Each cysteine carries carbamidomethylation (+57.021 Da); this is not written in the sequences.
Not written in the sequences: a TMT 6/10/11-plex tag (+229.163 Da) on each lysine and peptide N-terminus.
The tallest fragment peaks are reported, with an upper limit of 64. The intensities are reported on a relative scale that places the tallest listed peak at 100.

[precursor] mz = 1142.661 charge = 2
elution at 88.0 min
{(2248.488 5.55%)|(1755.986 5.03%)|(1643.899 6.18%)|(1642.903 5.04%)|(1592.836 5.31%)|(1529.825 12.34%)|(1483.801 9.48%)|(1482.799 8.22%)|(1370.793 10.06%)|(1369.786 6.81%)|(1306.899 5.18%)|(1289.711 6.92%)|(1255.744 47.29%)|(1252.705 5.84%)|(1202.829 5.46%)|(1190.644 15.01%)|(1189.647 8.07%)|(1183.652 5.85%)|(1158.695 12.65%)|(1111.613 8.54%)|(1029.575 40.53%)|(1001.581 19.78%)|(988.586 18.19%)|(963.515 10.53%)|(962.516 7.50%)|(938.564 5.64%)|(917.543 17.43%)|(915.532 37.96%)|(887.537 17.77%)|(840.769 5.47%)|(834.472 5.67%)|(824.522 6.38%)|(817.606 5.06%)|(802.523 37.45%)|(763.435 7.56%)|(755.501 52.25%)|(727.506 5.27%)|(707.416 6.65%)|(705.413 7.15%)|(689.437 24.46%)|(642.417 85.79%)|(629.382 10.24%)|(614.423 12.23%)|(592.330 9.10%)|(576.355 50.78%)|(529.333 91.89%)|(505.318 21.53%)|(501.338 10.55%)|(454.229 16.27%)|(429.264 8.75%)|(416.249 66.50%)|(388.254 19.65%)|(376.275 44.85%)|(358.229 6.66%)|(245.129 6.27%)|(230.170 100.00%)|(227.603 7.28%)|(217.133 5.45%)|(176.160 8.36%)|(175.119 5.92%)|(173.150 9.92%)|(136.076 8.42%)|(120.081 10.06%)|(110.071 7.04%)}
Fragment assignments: 376.275 (y1 +K); 505.318 (y2 +E); 576.355 (y3 +A); 689.437 (y4 +I); 802.523 (y5 +L); 917.543 (y6 +D); 988.586 (y7 +A); 1158.695 (y9 +GL); 1255.744 (y10 +P); 1369.786 (y11 +N); 1529.825 (y12 +C); 1642.903 (y13 +L); 1755.986 (y14 +L); 416.249 (b1 +W); 529.333 (b2 +L); 642.417 (b3 +L); 755.501 (b4 +L); 915.532 (b5 +C); 1029.575 (b6 +N); 1183.652 (b8 +PG); 1482.799 (b11 +LAD); 388.254 (a1); 501.338 (a2); 614.423 (a3); 727.506 (a4); 887.537 (a5); 1001.581 (a6); 454.229 (internal-PGLAD); 230.170 (cleaved tag); 1370.793 (y11 isotope); 1483.801 (b11 isotope); 1643.899 (y13 isotope)
Best hit: WLLLCNPGLADLIAEK
Conf.: 99%
Mods: only the fixed ones
Chemical formula: C100[13C]8H176N22[15N]2O27S
Calculated monoisotopic mass: 2283.3067 Da
Matched intensity: 80%
Cleavages seen: 15 of 15
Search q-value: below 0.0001
Organism: Mus musculus
Observed mass: 2283.307 Da
Order not shown by the fragments: none

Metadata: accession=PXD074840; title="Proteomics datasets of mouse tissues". The sample comes from Mus musculus. Tissue-resolved proteome and N-glycoproteome atlas of adult male and female C57BL/6N mice across many tissues. Each tissue was analysed as a TMT 11-plex set of five males and five females plus a pooled reference. Conditions of this sample: strain: C57BL/6N; sex: male and female mixed in TMT set. Enzyme used for proteolysis: trypsin. Recorded with HCD fragmentation (instrument: Orbitrap Exploris 240).